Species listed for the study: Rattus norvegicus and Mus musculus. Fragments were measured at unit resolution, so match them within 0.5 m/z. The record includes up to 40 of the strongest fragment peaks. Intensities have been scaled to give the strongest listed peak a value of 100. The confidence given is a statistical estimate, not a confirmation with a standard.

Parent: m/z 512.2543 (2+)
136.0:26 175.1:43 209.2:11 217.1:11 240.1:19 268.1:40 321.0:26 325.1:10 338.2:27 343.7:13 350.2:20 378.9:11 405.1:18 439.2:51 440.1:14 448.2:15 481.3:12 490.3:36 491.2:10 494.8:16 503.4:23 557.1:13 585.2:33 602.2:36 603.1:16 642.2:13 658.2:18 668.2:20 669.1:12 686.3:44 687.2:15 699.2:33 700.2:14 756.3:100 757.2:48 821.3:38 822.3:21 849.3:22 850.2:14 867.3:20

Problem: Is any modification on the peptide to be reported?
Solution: Yes, it is modified: ammonia loss on the N-terminus.

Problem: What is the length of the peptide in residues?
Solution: 8 amino acid residues.

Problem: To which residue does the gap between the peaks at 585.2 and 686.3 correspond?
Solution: A residue mass of 101.0, that of threonine (T), matches the observed gap of 101.1.

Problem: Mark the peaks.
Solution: {"175.1": "y1 +R", "338.2": "y2 +Y", "439.2": "y3 +T", "602.2": "y4 +Y", "699.2": "y5 +P", "350.2": "y5++", "756.3": "y6 +G", "378.9": "y6++", "268.1": "b2 +(-nh3)-QR", "325.1": "b3 +G", "585.2": "b5 +PY", "686.3": "b6 +T", "343.7": "b6++", "849.3": "b7 +Y", "321.0": "y2-NH3", "405.1": "b4-NH3", "668.2": "b6-H2O", "240.1": "a2", "658.2": "a6", "503.4": "precursor-H2O++", "136.0": "imm(Y)", "440.1": "y3 iso1", "603.1": "y4 iso1", "687.2": "b6 iso1", "700.2": "y5 iso1", "757.2": "y6 iso1", "850.2": "b7 iso1"}

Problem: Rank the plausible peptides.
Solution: (-nh3)-QRGPYTYR
Est. probability: 99%
Competing matches: none